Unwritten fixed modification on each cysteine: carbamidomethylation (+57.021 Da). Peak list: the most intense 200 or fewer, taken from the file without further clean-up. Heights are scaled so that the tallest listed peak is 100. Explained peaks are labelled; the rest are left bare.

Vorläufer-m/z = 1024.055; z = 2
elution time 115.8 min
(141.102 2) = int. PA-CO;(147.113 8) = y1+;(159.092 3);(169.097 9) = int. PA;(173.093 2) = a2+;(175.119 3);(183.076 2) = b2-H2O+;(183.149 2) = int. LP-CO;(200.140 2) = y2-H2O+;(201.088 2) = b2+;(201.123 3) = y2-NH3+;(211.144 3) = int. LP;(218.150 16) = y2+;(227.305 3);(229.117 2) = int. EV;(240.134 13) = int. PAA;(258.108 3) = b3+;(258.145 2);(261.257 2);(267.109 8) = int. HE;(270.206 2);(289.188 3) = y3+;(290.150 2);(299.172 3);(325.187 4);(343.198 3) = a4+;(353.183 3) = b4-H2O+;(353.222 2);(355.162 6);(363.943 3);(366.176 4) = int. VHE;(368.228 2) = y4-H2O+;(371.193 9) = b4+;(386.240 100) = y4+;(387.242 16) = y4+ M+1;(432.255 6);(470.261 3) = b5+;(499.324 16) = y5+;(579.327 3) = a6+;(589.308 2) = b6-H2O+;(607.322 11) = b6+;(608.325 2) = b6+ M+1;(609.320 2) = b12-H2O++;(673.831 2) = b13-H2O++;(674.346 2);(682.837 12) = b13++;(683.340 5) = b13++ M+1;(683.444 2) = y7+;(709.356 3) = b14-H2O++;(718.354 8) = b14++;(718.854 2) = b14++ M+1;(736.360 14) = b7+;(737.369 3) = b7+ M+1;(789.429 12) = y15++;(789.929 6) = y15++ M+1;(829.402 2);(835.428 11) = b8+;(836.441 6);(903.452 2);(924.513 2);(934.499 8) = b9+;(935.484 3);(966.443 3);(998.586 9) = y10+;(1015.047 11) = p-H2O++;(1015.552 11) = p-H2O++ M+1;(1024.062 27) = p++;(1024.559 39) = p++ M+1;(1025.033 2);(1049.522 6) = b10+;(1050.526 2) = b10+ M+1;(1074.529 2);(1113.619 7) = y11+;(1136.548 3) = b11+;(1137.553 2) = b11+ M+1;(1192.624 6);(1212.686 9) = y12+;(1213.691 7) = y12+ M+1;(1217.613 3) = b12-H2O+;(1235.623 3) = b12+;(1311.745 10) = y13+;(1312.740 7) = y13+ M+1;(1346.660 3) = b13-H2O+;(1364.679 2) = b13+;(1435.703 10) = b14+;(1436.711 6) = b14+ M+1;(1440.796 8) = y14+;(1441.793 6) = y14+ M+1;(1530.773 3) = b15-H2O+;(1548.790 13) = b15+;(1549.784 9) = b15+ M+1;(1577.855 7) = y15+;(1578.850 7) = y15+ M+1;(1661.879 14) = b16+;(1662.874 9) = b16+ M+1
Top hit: EAGLVHEVVDSVEALLPAAK
Reliability: secure, 99%
Mods: none
Calculated mass: 2046.0997 Da
Intensity explained: 89%
Backbone bonds with an ion: 18 of 19
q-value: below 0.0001
From protein: 3-hydroxyacyl-CoA dehydrogenase (BHS09_35075, A0AAE6G705)
Species: Myxococcus xanthus
Order taken from the database: E1-A2

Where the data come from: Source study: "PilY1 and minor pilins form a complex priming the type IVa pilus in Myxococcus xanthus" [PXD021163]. Origin (species): Myxococcus xanthus DK 1622. Sample conditions: strain: DK1622 derivative. Proteins were subjected to digestion with trypsin. Note that the instrument was Q Exactive.